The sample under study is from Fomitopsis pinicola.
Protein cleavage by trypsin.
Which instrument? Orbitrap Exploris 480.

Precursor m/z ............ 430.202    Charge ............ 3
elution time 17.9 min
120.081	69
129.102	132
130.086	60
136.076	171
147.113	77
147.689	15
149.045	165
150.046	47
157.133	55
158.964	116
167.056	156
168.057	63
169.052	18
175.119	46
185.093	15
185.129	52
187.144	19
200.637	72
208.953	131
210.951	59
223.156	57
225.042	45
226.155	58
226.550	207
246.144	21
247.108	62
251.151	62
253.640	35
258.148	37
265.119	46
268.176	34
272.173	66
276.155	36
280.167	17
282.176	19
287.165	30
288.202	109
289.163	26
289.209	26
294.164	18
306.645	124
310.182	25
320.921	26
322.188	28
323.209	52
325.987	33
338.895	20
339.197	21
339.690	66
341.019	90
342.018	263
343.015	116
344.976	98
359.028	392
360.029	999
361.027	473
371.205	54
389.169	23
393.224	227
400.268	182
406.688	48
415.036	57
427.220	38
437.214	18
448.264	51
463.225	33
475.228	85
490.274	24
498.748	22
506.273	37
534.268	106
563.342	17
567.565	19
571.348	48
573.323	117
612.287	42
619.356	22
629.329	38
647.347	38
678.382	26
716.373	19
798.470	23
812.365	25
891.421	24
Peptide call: EYALAEHGEGGR (strong)
Mods: none
Elemental formula: C54H81N17O20
Monoisotopic mass: 1287.5844 Da
Matched intensity: 10%
Backbone bonds with an ion: 7 of 11
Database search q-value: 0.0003
Protein: amidase (FOMPIDRAFT_1133016, S8DR45)
Residues: 310-321
Explained peaks: y1 = 175.119 | y3 = 289.163 | y5 = 475.228 | y6 = 612.287 | y6(2+) = 306.645 | y8 = 812.365 | y8(2+) = 406.688 | y9(2+) = 463.225 | y10(2+) = 498.748 | a2 = 265.119 | immonium Y = 136.076
Further peaks fit a co-eluting peptide: HLAAPPKPSIEK, charge 3, m/z 429.92; its peaks: y1 = 147.113 | b2 = 251.151 | y2 = 276.155 | b3 = 322.188 | b4 = 393.224 | y5 = 573.323 | y7 = 798.470